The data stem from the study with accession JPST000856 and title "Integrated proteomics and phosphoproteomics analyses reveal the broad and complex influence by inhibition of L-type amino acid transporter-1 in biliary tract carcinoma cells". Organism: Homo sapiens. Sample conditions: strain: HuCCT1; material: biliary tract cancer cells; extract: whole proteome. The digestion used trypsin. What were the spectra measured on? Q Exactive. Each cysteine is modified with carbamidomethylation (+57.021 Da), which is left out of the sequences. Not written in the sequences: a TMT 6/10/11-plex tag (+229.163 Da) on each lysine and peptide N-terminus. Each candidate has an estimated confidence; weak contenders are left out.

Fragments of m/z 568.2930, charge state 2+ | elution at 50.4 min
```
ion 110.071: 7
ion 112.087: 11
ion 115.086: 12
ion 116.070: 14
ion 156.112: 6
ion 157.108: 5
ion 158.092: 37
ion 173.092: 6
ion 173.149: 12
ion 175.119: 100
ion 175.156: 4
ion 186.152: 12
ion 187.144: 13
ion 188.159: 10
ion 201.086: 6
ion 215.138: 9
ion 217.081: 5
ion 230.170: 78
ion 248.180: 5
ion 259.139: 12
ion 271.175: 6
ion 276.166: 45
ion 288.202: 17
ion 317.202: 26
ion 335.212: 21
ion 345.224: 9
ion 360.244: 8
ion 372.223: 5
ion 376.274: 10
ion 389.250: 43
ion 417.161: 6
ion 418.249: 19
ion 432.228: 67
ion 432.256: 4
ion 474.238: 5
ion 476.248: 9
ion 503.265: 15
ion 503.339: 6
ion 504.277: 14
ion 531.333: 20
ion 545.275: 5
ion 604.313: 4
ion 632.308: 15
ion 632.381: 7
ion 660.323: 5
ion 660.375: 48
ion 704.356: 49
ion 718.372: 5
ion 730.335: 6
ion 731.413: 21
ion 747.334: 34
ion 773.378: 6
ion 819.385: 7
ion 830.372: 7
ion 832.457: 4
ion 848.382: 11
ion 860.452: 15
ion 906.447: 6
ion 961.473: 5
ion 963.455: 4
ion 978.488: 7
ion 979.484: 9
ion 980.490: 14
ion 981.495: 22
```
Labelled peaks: y1 = 175.12, cleaved tag = 230.17, b2 = 432.23, y6 = 704.36, y3 = 389.25, y1-NH3 = 158.09, b5 = 747.33, b1 = 317.20, y2 = 288.20, b3 = 503.27, b4 = 632.31, y4 = 504.28, internal TL-CO = 187.14, imm(R-NH3) = 112.09, b6 = 848.38, internal TL = 215.14, y7 = 819.39, b6-H2O = 830.37, internal AE = 201.09, internal AEDT = 417.16, internal AE-CO = 173.09, y2-NH3 = 271.18, y1-H2O = 157.11, y3-NH3 = 372.22, internal DT = 217.08, b7 = 961.47, a4 = 604.31
Hits:
1) SN(+0.98)AEDTLR	0.99
Mods: deamidation on N2; Explained intensity: 58%; Cleavages seen: 7 of 7; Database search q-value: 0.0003; Organism: Homo sapiens; Residues the ladder does not order: none